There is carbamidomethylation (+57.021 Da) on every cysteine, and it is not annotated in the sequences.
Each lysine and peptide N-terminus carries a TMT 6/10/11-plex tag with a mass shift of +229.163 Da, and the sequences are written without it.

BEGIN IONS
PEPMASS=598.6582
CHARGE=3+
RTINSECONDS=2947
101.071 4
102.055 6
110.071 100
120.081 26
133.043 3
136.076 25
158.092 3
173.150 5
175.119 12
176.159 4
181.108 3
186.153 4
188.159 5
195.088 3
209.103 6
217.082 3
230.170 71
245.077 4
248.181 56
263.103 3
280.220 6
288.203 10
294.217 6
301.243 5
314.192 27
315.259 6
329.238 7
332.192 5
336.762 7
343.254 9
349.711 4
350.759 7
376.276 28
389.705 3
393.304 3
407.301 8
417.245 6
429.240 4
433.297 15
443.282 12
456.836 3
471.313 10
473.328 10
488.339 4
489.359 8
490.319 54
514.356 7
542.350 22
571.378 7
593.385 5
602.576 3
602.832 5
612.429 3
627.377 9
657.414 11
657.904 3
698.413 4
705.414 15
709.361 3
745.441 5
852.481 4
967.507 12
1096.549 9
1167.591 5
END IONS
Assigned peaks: y(1) at 376.28; y(2) at 433.30; y(3) at 490.32; y(4) at 627.38; y(4)(2+) at 314.19; y(5) at 698.41; y(5)(2+) at 349.71; b(1) at 329.24; b(2) at 443.28; b(3) at 542.35; b(4) at 705.41; b(5) at 852.48; b(6) at 967.51; b(7) at 1096.55; b(8) at 1167.59; a(1) at 301.24; a(3) at 514.36; int(AH-CO) at 181.11; int(HG) at 195.09; int(AH) at 209.10; int(N(+0.98)E-CO) at 217.08; int(N(+0.98)E) at 245.08; int(FN(+0.98)) at 263.10; imm. E at 102.06; imm. H at 110.07; imm. F at 120.08; imm. Y at 136.08; whole tag at 230.17
Possible peptides:
  VNVYFN(+0.98)EAHGGK [0.99]
Elemental formula: C76[13C]8H126N18[15N]2O23 | Monoisotopic mass: 1792.9514 Da | Explained intensity: 66% | Bonds covered: 11 of 11 | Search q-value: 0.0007 | Protein match: Tubulin beta chain (tubb1, I3K020) | Residues: 47-58 | Order not fixed by the main ion series: none

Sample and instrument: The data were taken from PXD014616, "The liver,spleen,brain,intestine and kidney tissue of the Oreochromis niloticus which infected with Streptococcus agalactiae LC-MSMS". The origin of the sample is Oreochromis niloticus niloticus. Recorded for this sample: fraction: 10. Digest: trypsin. Acquisition details: instrument Q Exactive, fragmentation HCD.